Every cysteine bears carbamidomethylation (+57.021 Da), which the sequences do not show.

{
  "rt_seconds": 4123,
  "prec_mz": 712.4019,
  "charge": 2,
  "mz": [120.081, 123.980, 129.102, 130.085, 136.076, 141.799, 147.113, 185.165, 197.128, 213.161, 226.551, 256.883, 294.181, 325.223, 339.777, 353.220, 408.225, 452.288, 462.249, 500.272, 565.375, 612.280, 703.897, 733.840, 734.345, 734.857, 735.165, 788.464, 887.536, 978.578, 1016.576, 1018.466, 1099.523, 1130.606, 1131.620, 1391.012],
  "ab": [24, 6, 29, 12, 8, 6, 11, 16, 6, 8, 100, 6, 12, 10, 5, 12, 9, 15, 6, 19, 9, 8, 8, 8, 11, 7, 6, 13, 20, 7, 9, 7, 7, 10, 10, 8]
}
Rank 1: RLELYLVENFK (0.99)
Modified residues: none; Molecular formula: C67H106N16O18; Calculated monoisotopic mass: 1422.7871 Da; Share of listed intensity explained: 38%; Neutral mass: 1422.789 Da; Stretches of unproven order: R1-L6
Ions assigned:
| m/z | ion |
|---|---|
| 147.113 | y(1) |
| 294.181 | y(2) |
| 408.225 | y(3) |
| 788.464 | b(6) |
| 887.536 | b(7) |
| 1016.576 | b(8) |
| 1130.606 | b(9) |
| 129.102 | y(1)-18 |
| 130.085 | y(1)-17 |
| 500.272 | b(8)-17^2 |
| 120.081 | immonium F |
| 136.076 | immonium Y |

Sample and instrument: Sample from Fomitopsis pinicola. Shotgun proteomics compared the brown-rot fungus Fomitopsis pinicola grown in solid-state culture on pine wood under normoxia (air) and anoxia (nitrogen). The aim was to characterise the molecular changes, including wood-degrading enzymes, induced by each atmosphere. Enzyme: trypsin. Source instrument: Orbitrap Exploris 480.